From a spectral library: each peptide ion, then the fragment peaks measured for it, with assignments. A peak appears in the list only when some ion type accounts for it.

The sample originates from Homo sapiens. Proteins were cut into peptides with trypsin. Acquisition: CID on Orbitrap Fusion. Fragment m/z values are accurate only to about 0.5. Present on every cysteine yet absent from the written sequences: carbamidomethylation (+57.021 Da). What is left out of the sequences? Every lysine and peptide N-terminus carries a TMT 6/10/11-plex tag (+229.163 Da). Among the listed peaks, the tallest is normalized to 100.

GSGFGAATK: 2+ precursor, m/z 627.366
376.3 / 31 <y1>
431.5 / 17 <b3>
477.4 / 28 <y2>
548.5 / 27 <y3>
578.3 / 29 <b4>
618.5 / 100 <precursor-H2O²⁺>
676.3 / 29 <y5>
706.3 / 19 <b6>
777.4 / 24 <b7>
ID confidence: very strong

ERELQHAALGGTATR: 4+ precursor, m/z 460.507
338.5 / 7 <y7²⁺>
347.3 / 7 <y3>
365.5 / 47 <b7³⁺>
389.2 / 100 <b8³⁺>
426.9 / 47 <b9³⁺>
445.8 / 39 <b10³⁺>
448.4 / 4 <y4>
505.4 / 10 <y5>
506.4 / 3 <y5 isotope>
512.2 / 34 <b6²⁺>
544.4 / 12 <y6-H2O>
547.6 / 18 <b7²⁺>
562.3 / 31 <y6>
563.4 / 6 <y6 isotope>
583.1 / 75 <b8²⁺>
639.7 / 19 <b9²⁺>
668.2 / 8 <b10²⁺>
675.4 / 13 <y7>
676.5 / 3 <y7 isotope>
696.5 / 4 <b11²⁺>
746.3 / 3 <y8>
ID confidence: very strong

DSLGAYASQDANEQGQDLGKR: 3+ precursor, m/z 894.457
345.2 / 24 <b1>
351.9 / 75 <y4²⁺>
432.2 / 17 <b2>
545.2 / 19 <b3>
557.6 / 28 <y13-H2O³⁺ or y13-NH3³⁺>
602.4 / 22 <b4>
673.3 / 41 <b5>
702.4 / 25 <y4>
722.8 / 100 <y11²⁺>
836.2 / 42 <b6>
837.3 / 21 <b6 isotope>
907.4 / 29 <b7>
923.6 / 28 <y15²⁺>
1069.1 / 79 <y18²⁺>
1169.4 / 57 <y20²⁺>
1979.7 / 25 <b17>
ID confidence: very strong

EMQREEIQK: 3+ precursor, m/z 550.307
359.3 / 5 <b1>
376.4 / 17 <y1>
387.8 / 6 <b4²⁺>
452.5 / 5 <b5²⁺>
487.3 / 5 <y2-NH3>
504.3 / 21 <y2>
517.0 / 23 <b6²⁺>
544.3 / 23 <precursor-H2O³⁺>
617.4 / 11 <y3>
637.6 / 9 <b8²⁺>
646.3 / 33 <y8²⁺>
746.5 / 100 <y4>
ID confidence: very strong